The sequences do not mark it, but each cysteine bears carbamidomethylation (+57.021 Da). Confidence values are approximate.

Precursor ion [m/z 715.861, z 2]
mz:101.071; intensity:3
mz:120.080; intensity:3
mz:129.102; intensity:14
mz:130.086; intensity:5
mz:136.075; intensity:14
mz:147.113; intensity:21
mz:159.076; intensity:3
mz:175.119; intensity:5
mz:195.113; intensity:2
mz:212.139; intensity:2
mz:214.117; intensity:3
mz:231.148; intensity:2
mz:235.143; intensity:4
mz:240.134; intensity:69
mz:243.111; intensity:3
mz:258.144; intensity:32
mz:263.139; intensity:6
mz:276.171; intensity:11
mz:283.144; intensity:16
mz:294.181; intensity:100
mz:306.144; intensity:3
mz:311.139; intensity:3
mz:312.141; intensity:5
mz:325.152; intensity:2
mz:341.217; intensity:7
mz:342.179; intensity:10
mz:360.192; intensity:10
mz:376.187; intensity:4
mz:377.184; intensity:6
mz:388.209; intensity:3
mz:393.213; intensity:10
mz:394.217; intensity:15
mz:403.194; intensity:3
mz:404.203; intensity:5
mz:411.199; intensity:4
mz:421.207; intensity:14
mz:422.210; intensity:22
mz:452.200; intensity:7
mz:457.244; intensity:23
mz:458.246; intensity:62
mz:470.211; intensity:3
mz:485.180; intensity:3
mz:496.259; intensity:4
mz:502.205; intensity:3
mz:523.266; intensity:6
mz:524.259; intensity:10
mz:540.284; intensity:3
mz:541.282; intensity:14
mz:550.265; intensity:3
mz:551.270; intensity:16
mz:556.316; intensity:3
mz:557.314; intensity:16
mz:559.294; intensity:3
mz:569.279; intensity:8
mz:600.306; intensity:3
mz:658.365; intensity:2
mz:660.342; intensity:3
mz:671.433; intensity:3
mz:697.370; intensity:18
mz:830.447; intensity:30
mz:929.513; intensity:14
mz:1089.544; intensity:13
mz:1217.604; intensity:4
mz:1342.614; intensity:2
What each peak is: y1 +R 175.12 | y5 559.29 | y6 +T 660.34 | y8 +IG 830.45 | y9 +V 929.51 | y10 +C 1089.54 | y11 +Q 1217.60 | b2 +VN 214.12 | b3 +Q 342.18 | b4 +C 502.21 | y11-H2O^2 600.31 | b3-NH3 325.15 | b4-NH3 485.18 | immonium Q 101.07
ID: VNQCVIGTAQANR [90%]
Modified residues: only the fixed ones
Elemental formula: C57H99N21O20S
Calculated monoisotopic mass: 1429.7096 Da
Residues whose order the peaks leave open: V1-N2, I6-G7, A9-N12

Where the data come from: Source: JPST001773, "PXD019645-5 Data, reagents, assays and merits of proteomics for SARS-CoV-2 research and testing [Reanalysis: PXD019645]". Proteolytic enzyme: trypsin. Data were collected on Orbitrap Fusion Lumos.